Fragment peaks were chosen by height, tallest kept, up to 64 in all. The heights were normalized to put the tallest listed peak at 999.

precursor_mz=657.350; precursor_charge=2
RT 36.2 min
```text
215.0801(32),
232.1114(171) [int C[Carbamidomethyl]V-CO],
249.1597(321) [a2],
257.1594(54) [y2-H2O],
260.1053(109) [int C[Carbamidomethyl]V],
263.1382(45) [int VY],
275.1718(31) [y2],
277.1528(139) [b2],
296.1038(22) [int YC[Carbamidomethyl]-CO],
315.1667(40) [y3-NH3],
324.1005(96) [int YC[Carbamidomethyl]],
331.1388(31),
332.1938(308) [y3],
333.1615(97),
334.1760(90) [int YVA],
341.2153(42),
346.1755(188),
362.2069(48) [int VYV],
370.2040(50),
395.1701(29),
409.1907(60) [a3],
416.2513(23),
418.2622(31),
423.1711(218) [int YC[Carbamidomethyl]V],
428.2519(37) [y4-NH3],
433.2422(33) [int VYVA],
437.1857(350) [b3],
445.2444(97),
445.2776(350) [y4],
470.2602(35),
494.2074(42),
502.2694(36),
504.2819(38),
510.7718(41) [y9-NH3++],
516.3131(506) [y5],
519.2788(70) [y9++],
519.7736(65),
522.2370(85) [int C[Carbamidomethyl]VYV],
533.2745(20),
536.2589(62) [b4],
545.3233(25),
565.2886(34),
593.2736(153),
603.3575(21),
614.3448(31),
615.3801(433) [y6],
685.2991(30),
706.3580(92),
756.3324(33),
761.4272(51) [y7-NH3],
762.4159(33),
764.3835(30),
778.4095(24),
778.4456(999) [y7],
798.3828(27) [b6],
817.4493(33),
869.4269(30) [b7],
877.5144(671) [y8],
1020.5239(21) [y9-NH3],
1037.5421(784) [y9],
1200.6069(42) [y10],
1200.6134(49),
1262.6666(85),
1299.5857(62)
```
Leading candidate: LYC[Carbamidomethyl]VYVAIGQK (99%)
Modifications: carbamidomethylation on C3
Calculated monoisotopic mass: 1312.6849 Da
Explained intensity: 80%
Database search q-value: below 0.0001
Source protein: ATP synthase subunit alpha (atpA, B8H5I2)
Residues: 200-210
Protein's organism: Caulobacter vibrioides
Residues the ladder does not order: Q10-K11

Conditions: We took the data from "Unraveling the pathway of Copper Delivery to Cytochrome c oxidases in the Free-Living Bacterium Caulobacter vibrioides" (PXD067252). The sample was sourced from Caulobacter vibrioides NA1000. Sample details: strain: NA1000; material: whole cells. enzyme=trypsin. The mass spectrometer was timsTOF Pro.